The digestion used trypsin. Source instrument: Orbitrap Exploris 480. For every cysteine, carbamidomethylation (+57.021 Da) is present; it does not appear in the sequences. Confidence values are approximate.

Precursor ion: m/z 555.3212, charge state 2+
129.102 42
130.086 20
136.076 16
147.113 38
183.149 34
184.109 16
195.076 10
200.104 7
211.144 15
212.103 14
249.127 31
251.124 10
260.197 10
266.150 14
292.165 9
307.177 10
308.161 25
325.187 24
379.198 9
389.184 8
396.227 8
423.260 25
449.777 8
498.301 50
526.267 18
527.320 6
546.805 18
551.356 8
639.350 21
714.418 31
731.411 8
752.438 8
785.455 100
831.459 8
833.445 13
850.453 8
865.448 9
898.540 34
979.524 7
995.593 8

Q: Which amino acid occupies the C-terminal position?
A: Lysine, written K.

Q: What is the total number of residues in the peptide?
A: Residue count: 9.

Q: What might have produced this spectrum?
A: NPIAYKYIK (prob. 0.99)

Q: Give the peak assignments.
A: y1-H2O 129.10; y1-NH3 130.09; imm Y 136.08; y1 147.11; int(PI-CO) 183.15; a2 184.11; b2-NH3 195.08; int(PI) 211.14; b2 212.10; y2 260.20; int(YK) 292.17; b3-H2O 307.18; b3-NH3 308.16; b3 325.19; b4-NH3 379.20; b4 396.23; y3 423.26; y7++ 449.78; y8++ 498.30; int(AYKY) 526.27; precursor-NH3++ 546.81; y4 551.36; y5 714.42; y6 785.46; b7 850.45; y7 898.54; y8 995.59